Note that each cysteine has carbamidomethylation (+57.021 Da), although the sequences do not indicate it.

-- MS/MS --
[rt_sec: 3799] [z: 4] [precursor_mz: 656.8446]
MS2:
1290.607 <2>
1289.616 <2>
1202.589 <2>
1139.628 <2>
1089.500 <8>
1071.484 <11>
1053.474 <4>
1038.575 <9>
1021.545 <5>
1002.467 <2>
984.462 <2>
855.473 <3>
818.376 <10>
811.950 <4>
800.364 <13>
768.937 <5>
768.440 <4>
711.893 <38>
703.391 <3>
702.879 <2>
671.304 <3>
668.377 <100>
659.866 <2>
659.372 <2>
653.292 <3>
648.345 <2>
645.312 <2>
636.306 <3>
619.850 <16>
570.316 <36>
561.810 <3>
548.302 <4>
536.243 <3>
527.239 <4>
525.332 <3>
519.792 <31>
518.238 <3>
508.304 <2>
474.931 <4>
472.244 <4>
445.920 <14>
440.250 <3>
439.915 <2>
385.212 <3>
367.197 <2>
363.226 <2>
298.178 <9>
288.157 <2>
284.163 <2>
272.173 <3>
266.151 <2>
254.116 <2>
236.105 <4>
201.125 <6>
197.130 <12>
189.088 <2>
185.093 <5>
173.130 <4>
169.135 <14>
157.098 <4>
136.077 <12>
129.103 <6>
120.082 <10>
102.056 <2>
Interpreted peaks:
272.173	y2 +PR
525.332	y4 +PR
363.226	y6²⁺ +SL
1038.575	y9 +PSE
519.792	y9²⁺
1139.628	y10 +T
570.316	y10²⁺
619.850	y11²⁺ +V
668.377	y12²⁺ +P
445.920	y12³⁺
711.893	y13²⁺ +S
474.931	y13³⁺
768.440	y14²⁺ +L
811.950	y15²⁺ +S
855.473	y16²⁺ +S
671.304	b5
818.376	b6 +F
1002.467	b8 +PS
1089.500	b9 +S
1202.589	b10 +L
1289.616	b11 +S
645.312	b11²⁺
508.304	y4-NH3
1021.545	y9-NH3
659.372	y12-H2O²⁺
659.866	y12-NH3²⁺
702.879	y13-H2O²⁺
653.292	b5-H2O
800.364	b6-H2O
984.462	b8-H2O
1071.484	b9-H2O
536.243	b9-H2O²⁺
636.306	b11-H2O²⁺
102.056	a1
189.088	a2
157.098	int. PS-CO
169.135	int. PV-CO
173.130	int. SL-CO
185.093	int. PS
197.130	int. PV
201.125	int. SL
266.151	int. SPV-H2O
284.163	int. SPV
288.157	int. SSL
298.178	int. LSP
385.212	int. PSSL
472.244	int. PSSLS
120.082	immonium F
136.077	immonium Y
768.937	y14²⁺ M+1
Top candidate: ESYKYFPSSLSPVTPSESLPRPR
Probability correct: 0.99
Modified residues: none
Theoretical neutral mass: 2623.3282 Da
Error: +8.0 ppm
Intensity explained: 91%
Backbone bonds with an ion: 13 of 22

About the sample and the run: The sample comes from Homo sapiens. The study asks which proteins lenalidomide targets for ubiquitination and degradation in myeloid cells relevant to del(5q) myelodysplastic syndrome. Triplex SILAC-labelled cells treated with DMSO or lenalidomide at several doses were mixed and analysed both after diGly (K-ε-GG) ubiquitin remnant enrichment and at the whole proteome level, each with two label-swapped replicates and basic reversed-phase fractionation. The digesting enzyme was trypsin. The data were collected using HCD fragmentation.